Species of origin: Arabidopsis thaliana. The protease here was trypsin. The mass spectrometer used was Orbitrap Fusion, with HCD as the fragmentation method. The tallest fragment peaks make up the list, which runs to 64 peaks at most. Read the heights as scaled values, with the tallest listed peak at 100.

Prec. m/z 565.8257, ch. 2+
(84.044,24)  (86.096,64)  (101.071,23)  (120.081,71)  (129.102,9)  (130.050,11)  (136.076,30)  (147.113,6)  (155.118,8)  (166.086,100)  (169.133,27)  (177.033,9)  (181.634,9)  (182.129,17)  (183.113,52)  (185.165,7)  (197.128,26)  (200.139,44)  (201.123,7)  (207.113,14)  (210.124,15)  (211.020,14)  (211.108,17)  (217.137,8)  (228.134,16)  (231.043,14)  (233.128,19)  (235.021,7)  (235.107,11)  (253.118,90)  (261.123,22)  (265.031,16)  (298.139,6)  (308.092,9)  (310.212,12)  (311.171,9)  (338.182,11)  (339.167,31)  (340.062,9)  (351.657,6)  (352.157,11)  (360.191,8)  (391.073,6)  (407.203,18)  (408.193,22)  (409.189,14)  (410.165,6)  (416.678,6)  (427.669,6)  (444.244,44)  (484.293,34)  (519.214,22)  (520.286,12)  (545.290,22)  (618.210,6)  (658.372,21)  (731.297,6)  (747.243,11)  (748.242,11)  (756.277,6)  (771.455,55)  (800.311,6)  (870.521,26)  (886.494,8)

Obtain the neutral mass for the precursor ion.
1129.637 Da, found by subtracting 1.00728 from the m/z and multiplying the difference by 2.

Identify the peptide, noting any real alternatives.
* YPVLLTPAEK 99%

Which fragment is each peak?
84.04: imm E-H2O; 86.10: imm L/I; 129.10: y1-H2O; 136.08: imm Y; 147.11: y1; 233.13: a2; 261.12: b2; 298.14: int PAE; 310.21: int PVL; 360.19: b3; 444.24: y4; 484.29: y9++; 545.29: y5; 658.37: y6; 771.46: y7; 870.52: y8

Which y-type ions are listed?
y1, y4, y5, y6, y7, y8 and y9.

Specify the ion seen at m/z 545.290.
m/z 545.290: y5, the last 5 residues (TPAEK), charge 1+.

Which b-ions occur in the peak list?
b2 and b3.